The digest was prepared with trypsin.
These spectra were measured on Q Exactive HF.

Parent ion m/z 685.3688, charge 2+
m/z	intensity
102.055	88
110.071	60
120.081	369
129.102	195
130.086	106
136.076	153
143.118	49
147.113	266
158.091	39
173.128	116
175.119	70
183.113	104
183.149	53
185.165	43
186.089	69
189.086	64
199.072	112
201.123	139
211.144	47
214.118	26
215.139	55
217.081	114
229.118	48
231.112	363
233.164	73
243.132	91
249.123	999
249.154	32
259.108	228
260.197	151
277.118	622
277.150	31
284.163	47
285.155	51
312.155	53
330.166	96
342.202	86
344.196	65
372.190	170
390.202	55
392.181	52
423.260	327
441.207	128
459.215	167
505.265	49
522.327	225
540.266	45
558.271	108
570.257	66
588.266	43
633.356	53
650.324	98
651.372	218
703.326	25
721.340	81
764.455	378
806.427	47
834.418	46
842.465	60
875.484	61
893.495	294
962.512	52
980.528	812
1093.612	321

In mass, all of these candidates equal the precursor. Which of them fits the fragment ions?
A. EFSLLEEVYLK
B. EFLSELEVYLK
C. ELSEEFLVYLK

Answer: B
A count of matched b and y ions gives 8 for A, 11 for B and 7 for C.

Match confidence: 99%
Peak labels:
a1: 102.055
imm(F): 120.081
y1-H2O: 129.102
y1-NH3: 130.086
imm(Y): 136.076
y1: 147.113
internal-LS-CO: 173.128
internal-LS-H2O: 183.113
internal-SE-CO: 189.086
internal-SE-H2O: 199.072
internal-LS: 201.123
internal-EL-CO: 215.139
internal-SE: 217.081
internal-EV: 229.118
internal-EL: 243.132
a2: 249.123
b2-H2O: 259.108
y2: 260.197
b2: 277.118
internal-LSE-H2O: 312.155
internal-LSE: 330.166
internal-LEV: 342.202
b3-H2O: 372.190
b3: 390.202
internal-EVY: 392.181
y3: 423.260
internal-LEVY: 505.265
y4: 522.327
b5-H2O: 588.266
y5-H2O: 633.356
y5: 651.372
y6: 764.455
y7-H2O: 875.484
y7: 893.495
y8-H2O: 962.512
y8: 980.528
y9: 1093.612